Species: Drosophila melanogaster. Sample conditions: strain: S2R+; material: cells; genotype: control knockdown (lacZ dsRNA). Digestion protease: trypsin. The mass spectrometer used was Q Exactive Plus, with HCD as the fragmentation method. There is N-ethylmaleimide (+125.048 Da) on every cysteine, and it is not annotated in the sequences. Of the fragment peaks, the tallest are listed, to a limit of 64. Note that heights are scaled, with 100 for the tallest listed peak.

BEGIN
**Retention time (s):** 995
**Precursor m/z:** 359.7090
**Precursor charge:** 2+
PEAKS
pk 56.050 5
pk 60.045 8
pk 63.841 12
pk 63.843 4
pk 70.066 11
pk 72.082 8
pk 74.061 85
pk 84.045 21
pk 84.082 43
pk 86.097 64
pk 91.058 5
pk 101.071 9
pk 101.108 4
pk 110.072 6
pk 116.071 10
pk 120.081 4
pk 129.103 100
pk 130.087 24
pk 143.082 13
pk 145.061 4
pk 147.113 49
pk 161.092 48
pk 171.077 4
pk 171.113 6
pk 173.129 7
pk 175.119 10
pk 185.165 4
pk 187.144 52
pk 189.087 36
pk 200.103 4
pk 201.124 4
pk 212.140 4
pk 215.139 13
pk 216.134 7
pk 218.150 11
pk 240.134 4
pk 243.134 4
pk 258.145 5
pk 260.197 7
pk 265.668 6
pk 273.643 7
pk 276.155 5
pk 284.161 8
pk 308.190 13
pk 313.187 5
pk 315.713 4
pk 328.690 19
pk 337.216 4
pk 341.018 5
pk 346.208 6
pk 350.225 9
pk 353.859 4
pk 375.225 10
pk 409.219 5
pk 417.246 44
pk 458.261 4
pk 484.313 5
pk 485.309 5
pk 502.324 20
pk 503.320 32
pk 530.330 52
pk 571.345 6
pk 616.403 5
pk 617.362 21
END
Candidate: TSIAQAK (prob. 99%)
Molecular formula: C30H55N9O11
Error: +1.9 ppm
Share of listed intensity explained: 64%
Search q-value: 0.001
From protein: Golgi microtubule-associated protein, isoform D (Gmap, A0A4D6K5M0)
Organism: Drosophila melanogaster
Labelled peaks:
  60.05 immonium S
  74.06 a1+
  84.05 immonium Q-NH3
  84.08 immonium K-NH3
  86.10 immonium L/I
  101.07 immonium Q
  101.11 immonium K
  129.10 y1-H2O+
  130.09 y1-NH3+
  147.11 y1+
  161.09 a2+
  171.08 b2-H2O+
  189.09 b2+
  200.10 AQ internal
  201.12 y2-NH3+
  218.15 y2+
  265.67 y5++
  284.16 b3-H2O+
  313.19 IAQ internal
  346.21 y3+
  417.25 y4+
  530.33 y5+
  617.36 y6+